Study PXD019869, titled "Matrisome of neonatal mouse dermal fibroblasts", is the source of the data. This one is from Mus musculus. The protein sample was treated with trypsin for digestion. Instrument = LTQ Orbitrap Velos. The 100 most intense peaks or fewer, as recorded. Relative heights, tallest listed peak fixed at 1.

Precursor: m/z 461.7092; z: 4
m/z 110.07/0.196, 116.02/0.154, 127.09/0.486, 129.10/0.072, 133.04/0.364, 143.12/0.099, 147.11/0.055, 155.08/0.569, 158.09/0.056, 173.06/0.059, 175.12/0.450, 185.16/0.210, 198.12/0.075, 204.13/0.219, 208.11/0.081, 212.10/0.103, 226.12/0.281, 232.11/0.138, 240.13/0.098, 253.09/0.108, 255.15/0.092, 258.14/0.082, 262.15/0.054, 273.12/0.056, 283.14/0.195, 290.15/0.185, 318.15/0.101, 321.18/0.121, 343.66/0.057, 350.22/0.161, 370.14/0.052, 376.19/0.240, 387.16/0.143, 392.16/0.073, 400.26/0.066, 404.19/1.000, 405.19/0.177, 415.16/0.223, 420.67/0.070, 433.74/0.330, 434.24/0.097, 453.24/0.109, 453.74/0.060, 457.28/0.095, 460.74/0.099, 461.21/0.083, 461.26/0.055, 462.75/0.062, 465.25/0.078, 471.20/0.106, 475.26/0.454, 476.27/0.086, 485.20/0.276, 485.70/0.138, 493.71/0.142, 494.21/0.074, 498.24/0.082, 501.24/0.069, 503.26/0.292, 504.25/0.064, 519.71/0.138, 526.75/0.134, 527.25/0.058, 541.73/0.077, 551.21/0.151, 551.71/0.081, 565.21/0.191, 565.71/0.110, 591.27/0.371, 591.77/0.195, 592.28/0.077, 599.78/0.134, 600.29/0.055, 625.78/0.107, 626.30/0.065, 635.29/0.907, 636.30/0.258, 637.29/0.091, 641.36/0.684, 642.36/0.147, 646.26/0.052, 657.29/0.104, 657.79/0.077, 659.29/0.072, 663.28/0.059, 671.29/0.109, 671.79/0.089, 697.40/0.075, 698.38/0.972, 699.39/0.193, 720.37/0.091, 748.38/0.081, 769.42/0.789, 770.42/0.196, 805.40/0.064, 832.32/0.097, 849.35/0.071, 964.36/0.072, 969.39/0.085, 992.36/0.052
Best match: VIHDVC[+57.0215]RN[+0.9840]GEC[+57.0215]VNDR (prob. 90%)
Formula: C72H118N26O27S2; Monoisotopic mass: 1842.8101 Da; Precursor error: -1.3 ppm; Organism: Mus musculus; Observed mass: 1842.808 Da; Order not shown by the fragments: V1-H3, V5-N8
Labelled peaks: 110.07 immonium H, 133.04 immonium C(cam), 158.09 y1-NH3, 175.12 y1, 185.16 a2, 273.12 y2-NH3, 290.15 y2, 350.22 b3, 387.16 y3-NH3, 404.19 y3, 405.19 y3 isotope, 465.25 b4, 498.24 b8++, 503.26 y4, 526.75 b9++, 527.25 b9++ isotope, 591.27 b10++, 591.77 b10++ isotope, 592.28 b10++ 2nd isotope, 646.26 y5-NH3, 671.29 b11++, 671.79 b11++ isotope, 832.32 y7-NH3, 849.35 y7